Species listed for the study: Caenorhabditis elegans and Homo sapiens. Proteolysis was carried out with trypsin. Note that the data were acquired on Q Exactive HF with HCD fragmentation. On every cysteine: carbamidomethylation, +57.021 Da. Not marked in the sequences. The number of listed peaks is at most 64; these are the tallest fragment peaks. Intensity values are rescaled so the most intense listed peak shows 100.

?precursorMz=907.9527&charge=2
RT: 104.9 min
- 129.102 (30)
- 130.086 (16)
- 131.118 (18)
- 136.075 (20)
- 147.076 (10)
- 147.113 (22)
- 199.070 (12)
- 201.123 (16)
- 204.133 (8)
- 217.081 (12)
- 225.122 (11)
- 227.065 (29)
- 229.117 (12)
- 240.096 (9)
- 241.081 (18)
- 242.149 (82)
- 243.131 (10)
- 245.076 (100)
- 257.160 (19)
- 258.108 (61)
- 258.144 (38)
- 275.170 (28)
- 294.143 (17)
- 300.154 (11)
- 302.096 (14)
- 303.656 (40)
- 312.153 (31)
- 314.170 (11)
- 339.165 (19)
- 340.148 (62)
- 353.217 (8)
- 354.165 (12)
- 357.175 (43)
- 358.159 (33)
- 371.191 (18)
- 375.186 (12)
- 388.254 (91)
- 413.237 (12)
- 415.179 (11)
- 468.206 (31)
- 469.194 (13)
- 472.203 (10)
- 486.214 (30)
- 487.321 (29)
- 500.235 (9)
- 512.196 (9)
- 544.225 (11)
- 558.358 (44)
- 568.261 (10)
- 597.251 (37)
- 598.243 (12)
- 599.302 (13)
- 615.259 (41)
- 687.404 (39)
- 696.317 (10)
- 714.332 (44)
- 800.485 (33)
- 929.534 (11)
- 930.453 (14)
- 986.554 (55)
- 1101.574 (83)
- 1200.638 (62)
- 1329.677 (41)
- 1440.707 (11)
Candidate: EDLQEVDGEIEAVLQK
Reliability: confident
Molecular formula: C77H127N19O31; Theoretical neutral mass: 1813.8945 Da; Matched intensity: 82%; Cleavages seen: 14 of 15; Protein's organism: Homo sapiens; Neutral mass: 1813.891 Da; Residues whose order the peaks leave open: E1-D2
Peak labels:
147.113,y1
275.170,y2
388.254,y3
487.321,y4
558.358,y5
687.404,y6
800.485,y7
929.534,y8
986.554,y9
1101.574,y10
1200.638,y11
1329.677,y12
245.076,b2
358.159,b3
486.214,b4
615.259,b5
714.332,b6
129.102,y1-H2O
130.086,y1-NH3
257.160,y2-H2O
258.144,y2-NH3
1440.707,y13-NH3
227.065,b2-H2O
340.148,b3-H2O
468.206,b4-H2O
469.194,b4-NH3
597.251,b5-H2O
696.317,b6-H2O
217.081,a2
201.123,int. DL-CO
225.122,int. EI-H2O
229.117,int. DL
240.096,int. QE-H2O
242.149,int. LQ
243.131,int. EI
258.108,int. QE
300.154,int. GEI
302.096,int. DGE
314.170,int. IEA
357.175,int. DLQ
371.191,int. LQE
413.237,int. IEAV
415.179,int. DGEI
472.203,int. QEVD